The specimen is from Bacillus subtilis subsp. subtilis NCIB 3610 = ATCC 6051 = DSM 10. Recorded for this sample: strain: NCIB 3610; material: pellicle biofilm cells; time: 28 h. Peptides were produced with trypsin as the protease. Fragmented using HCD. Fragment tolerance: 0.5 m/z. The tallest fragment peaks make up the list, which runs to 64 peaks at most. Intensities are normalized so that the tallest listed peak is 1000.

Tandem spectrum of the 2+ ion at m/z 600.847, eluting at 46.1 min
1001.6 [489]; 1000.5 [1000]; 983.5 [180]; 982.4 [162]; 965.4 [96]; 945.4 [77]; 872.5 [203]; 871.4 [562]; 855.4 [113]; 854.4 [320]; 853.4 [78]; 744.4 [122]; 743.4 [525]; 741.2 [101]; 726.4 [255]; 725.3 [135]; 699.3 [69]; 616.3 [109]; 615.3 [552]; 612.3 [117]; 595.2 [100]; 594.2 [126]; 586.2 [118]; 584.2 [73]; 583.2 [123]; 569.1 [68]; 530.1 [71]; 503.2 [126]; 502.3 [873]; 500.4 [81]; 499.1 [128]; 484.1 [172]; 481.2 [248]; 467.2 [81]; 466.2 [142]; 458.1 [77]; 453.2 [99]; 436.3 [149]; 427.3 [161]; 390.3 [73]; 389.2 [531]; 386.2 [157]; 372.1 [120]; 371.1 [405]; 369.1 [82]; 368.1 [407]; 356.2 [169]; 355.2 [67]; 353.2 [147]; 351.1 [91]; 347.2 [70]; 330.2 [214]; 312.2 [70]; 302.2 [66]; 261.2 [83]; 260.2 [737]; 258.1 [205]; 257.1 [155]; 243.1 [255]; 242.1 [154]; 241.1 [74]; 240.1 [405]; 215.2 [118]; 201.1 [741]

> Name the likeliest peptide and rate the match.
SLEQQILELK (confident)

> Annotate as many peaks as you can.
b_2 201.1, y_2-H2O 242.1, y_2-NH3 243.1, y_2 260.2, a_3 302.2, b_3-H2O 312.2, b_3 330.2, y_3 389.2, y_3 iso1 390.3, y_7++ 436.3, b_4 458.1, y_4 502.3, y_4 iso1 503.2, b_5-NH3 569.1, b_5 586.2, y_5 615.3, y_5 iso1 616.3, b_6 699.3, y_6-H2O 725.3, y_6-NH3 726.4, y_6 743.4, y_6 iso1 744.4, y_7-H2O 853.4, y_7 871.4, y_7 iso1 872.5, y_8-H2O 982.4, y_8-NH3 983.5, y_8 1000.5, y_8 iso1 1001.6

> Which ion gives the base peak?
The peak at m/z 1000.5 is the ion y_8, which here means the last 8 residues (EQQILELK), charge 1+.

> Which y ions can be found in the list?
y2, y3, y4, y5, y6, y7 and y8.

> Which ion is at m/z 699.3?
m/z 699.3 is b_6: the first 6 residues (SLEQQI), charge 1+.